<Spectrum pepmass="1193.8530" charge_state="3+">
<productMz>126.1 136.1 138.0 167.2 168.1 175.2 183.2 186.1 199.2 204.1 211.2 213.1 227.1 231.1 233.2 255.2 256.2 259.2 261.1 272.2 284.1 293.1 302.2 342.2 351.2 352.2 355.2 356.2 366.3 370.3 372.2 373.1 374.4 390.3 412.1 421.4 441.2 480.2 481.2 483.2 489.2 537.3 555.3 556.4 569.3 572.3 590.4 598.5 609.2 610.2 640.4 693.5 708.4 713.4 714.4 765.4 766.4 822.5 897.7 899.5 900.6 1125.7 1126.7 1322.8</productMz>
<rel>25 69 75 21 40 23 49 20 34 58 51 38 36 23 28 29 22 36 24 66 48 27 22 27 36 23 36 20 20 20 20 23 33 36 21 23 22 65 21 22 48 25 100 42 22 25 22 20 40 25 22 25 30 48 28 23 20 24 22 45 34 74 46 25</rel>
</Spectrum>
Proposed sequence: not identified
Neutral mass: 3578.537 Da

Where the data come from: The sample was taken from Mus musculus. The instrument in this experiment was Orbitrap Fusion Lumos. Fragment masses are of low resolution, good to about 0.5 m/z.